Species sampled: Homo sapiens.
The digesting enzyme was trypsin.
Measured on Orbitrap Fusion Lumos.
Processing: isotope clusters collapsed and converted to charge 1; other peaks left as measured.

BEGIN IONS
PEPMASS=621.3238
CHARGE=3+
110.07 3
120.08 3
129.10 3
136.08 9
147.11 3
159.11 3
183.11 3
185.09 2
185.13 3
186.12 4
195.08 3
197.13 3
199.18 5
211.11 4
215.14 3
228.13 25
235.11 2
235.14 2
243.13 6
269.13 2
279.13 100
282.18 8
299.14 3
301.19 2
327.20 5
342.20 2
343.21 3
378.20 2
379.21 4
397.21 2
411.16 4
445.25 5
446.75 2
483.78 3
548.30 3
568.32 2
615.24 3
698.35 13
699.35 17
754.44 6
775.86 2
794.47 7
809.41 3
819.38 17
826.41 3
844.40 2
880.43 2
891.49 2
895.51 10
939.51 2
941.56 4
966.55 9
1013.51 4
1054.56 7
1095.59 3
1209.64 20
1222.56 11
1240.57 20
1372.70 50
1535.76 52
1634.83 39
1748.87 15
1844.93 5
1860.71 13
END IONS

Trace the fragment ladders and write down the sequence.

At charge 3+, a precursor m/z of 621.3238 gives a neutral mass of 1860.950 Da.

y series, C-terminal residue first, counted from water plus a proton (19.018):
y1 185.13: +166.11 = R(+10.01)
y2 282.18: +97.05 = P
y(n) 794.47: +512.29 = a gap that this step does not resolve
y(n) 895.51: +101.04 = T
y(n) 966.55: +71.04 = A
y(n) 1095.59: +129.04 = E
y(n) 1209.64: +114.05 = N
y(n) 1372.70: +163.06 = Y
y(n) 1535.76: +163.06 = Y
y(n) 1634.83: +99.07 = V
y(n) 1748.87: +114.04 = N
MH+ exceeds the last y ion by 113.09, corresponding to L/I

b series, reading in from the N-terminus, initial value a proton (1.007):
b2 228.13: +227.12 = tentatively A + R, or L/I + N, or Q + V, order unknown
b3 327.20: +99.07 = V

Putting the steps together: LNVYYNEAT(512.29 Da)PR(+10.01). This is not a full sequence. Each L may be isoleucine.

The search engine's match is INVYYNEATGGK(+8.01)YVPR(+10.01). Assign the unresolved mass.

The gap of 512.29 is GGK(+8.01)YV, calculated 512.284.
Whole peptide: calculated 1860.949 Da, measured 1860.950.

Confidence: 0.98
Matched peaks: 136.08 imm. Y, 185.13 y1+, 197.13 VP internal, 211.11 b2-NH3+, 228.13 b2+, 282.18 y2+, 327.20 b3+, 483.78 y9++, 548.30 y10++, 794.47 y7+, 809.41 y14-NH3++, 895.51 y8+, 966.55 y9+, 1095.59 y10+, 1209.64 y11+, 1372.70 y12+, 1535.76 y13+, 1634.83 y14+, 1748.87 y15+